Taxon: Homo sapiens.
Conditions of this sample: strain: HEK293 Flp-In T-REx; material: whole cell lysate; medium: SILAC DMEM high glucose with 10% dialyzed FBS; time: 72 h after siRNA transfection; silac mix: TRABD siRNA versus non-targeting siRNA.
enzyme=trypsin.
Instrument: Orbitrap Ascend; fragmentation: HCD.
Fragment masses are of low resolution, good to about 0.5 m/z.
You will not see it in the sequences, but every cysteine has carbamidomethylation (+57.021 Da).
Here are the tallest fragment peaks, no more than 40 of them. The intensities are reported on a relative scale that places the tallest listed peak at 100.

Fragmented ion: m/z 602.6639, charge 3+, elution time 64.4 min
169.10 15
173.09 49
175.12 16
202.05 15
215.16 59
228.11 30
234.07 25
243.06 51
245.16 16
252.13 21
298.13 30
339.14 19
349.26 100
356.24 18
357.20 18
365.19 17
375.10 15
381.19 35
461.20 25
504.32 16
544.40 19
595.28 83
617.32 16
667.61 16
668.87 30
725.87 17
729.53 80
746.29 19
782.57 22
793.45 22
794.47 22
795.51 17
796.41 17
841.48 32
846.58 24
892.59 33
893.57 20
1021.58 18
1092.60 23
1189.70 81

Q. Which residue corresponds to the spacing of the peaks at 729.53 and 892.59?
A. Difference 163.06, in line with tyrosine (Y) (residue mass 163.06).

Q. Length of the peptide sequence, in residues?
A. 15 residues long.

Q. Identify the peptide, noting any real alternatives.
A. IEINFPAEYPFK[Label:13C(6)15N(2)]PPK[Label:13C(6)15N(2)] [firm, 99%]

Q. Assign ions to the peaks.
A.
m/z 252.13: y(2)+
m/z 349.26: y(3)+
m/z 175.12: y(3)++
m/z 729.53: y(6)+
m/z 892.59: y(7)+
m/z 298.13: y(7)+++
m/z 1021.58: y(8)+
m/z 1092.60: y(9)+
m/z 1189.70: y(10)+
m/z 595.28: y(10)++
m/z 668.87: y(11)++
m/z 725.87: y(12)++
m/z 782.57: y(13)++
m/z 243.06: b(2)+
m/z 356.24: b(3)+
m/z 617.32: b(5)+
m/z 215.16: a(2)+
m/z 365.19: y(9)+++ or y(6)++
m/z 893.57: y(7)+ 13C